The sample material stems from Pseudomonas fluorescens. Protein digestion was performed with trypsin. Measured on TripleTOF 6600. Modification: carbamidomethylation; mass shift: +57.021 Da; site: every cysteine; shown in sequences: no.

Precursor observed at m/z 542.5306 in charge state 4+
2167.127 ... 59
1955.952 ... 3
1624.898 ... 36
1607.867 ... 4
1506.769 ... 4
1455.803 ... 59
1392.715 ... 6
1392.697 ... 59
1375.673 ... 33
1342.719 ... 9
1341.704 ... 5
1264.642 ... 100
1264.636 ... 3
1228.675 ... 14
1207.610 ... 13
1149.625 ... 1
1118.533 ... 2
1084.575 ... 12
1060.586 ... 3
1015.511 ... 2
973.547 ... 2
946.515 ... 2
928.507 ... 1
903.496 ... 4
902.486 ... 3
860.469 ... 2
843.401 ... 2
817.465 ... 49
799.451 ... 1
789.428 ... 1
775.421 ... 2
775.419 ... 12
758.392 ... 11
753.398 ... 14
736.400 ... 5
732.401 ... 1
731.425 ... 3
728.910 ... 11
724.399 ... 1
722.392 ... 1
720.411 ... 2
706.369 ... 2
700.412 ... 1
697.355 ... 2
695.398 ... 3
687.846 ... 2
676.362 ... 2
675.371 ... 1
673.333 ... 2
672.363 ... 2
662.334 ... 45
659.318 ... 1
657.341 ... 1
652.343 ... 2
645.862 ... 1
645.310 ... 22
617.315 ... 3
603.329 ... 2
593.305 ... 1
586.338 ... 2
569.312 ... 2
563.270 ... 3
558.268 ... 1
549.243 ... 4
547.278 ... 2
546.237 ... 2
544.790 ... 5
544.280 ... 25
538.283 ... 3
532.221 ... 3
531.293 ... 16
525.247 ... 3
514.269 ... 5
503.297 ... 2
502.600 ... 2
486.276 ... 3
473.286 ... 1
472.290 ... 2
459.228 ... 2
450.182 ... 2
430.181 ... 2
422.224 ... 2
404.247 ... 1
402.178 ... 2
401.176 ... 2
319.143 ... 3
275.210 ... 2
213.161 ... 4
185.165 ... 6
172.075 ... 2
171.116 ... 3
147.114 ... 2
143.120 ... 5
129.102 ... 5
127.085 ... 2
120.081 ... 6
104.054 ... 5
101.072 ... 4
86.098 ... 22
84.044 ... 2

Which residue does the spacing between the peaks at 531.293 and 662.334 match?
The two peaks differ by 131.041; this matches methionine (M), residue mass 131.040.

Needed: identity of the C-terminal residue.
K, lysine.

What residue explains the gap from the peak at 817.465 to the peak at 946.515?
The two peaks differ by 129.050; this matches glutamate (E), residue mass 129.043.

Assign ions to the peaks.
y1 147.114, y2 275.210, y3 404.247, y6 720.411, y7 817.465, y8 946.515, y11 1207.610, y12 1264.636, y12(3+) 422.224, y13 1392.697, y14(2+) 753.398, y14(3+) 502.600, b2 213.161, b5 531.293, b6 662.334, b7 775.419, b8 903.496, y1-H2O 129.102, y7-H2O 799.451, y8-H2O 928.507, y13-NH3 1375.673, y13-H2O(2+) 687.846, b5-NH3 514.269, b6-NH3 645.310, b7-NH3 758.392, a2 185.165, a5 503.297, prec-NH3(4+) 538.283, prec 2167.127, int(GNF) 319.143, int(GNFM) 450.182, imm(E-H2O) 84.044, imm(L/I) 86.098, imm(Q) 101.072, imm(M) 104.054, imm(F) 120.081

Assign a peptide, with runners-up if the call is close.
VIGNFMIQGGGFEPGMKEKK
Estimated confidence: 99%
Probable second peptide in the scan: AVLNPASLEKMPTVR/3 at m/z 542.64, with y4 472.290, y5 603.329, y6 731.425, y7 860.469, y9 1060.586, y11 1228.675, y12 1342.719, y13 1455.803